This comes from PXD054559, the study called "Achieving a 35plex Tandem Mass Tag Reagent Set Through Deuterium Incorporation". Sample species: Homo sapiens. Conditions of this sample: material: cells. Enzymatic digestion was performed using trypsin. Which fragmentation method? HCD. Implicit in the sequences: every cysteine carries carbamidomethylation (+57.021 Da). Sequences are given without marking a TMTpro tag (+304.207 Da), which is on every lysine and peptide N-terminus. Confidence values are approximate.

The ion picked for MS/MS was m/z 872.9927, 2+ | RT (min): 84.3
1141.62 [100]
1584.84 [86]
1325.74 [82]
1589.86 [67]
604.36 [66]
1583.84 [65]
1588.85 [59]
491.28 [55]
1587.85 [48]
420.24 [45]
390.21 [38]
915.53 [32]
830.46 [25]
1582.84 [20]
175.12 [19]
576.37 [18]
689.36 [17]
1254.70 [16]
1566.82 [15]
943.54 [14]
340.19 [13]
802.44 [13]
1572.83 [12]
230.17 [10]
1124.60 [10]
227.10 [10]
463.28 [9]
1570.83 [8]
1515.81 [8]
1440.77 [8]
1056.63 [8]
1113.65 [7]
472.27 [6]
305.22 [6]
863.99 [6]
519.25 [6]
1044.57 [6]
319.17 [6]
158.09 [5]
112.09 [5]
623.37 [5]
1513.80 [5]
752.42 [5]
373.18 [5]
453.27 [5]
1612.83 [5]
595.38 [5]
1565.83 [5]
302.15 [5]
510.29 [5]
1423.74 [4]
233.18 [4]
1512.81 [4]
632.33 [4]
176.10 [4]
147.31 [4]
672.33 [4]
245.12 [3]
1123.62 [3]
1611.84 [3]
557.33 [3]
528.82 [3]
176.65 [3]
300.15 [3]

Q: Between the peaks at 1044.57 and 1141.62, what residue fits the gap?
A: The observed gap, 97.05, agrees with the residue mass of proline (P), 97.05.

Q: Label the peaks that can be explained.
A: y(1) (175.12); y(3) (319.17); y(4) (390.21); y(5) (519.25); y(6) (632.33); y(7) (689.36); y(8) (802.44); y(9) (915.53); y(10) (1044.57); y(11) (1141.62); y(12) (1254.70); y(13) (1325.74); b(1) (420.24); b(2) (491.28); b(3) (604.36); b(5) (830.46); b(6) (943.54); b(7) (1056.63); b(8) (1113.65); y(1)-17 (158.09); y(2)-17 (245.12); y(3)-17 (302.15); y(4)-17 (373.18); y(7)-17 (672.33); y(11)-18 (1123.62); y(11)-17 (1124.60); a(2) (463.28); a(3) (576.37); prec-18^2 (863.99); internal PE (227.10); internal GLE (300.15); internal LPE (340.19); internal LPEL (453.27); internal PELLG (510.29); internal PELLGL (623.37); Imm-R-17 (112.09); whole tag (305.22)

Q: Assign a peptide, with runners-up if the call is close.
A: DALPELLGLEAGSR
Probability: 0.99